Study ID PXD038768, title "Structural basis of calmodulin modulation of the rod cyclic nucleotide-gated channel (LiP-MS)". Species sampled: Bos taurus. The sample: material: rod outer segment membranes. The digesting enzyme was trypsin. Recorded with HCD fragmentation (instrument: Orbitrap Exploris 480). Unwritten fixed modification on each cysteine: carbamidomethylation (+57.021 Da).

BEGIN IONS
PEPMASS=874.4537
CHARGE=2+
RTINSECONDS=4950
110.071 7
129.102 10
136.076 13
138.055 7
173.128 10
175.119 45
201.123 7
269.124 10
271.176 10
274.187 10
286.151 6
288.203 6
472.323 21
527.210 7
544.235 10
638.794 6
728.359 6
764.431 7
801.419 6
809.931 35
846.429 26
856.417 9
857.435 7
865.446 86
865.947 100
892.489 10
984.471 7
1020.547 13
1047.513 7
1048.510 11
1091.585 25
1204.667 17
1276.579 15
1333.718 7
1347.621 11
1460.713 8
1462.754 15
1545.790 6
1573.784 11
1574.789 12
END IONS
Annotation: 175.119 -> y1 +R | 288.203 -> y2 +L | 472.323 -> y4 +AI | 764.431 -> y6 +YE | 892.489 -> y7 +Q | 1020.547 -> y8 +Q | 1091.585 -> y9 +A | 1204.667 -> y10 +L | 1333.718 -> y11 +E | 1462.754 -> y12 +E | 809.931 -> y13^2 +R | 286.151 -> b2 +ER | 544.235 -> b4 +EE | 728.359 -> b6 +LA | 856.417 -> b7 +Q | 984.471 -> b8 +Q | 1276.579 -> b10 +YE | 638.794 -> b10^2 | 1347.621 -> b11 +A | 1460.713 -> b12 +I | 1573.784 -> b13 +L | 271.176 -> y2-NH3 | 801.419 -> y13-NH3^2 | 269.124 -> b2-NH3 | 527.210 -> b4-NH3 | 1545.790 -> a13 | 865.446 -> precursor-H2O^2 | 865.947 -> precursor-NH3^2 | 136.076 -> imm. Y | 1574.789 -> b13 M+1
Assignment: EREELAQQYEAILR 99%
PTMs: none | Molecular formula: C75H122N22O26 | Precursor mass error: +1.6 ppm | Protein's organism: Bos taurus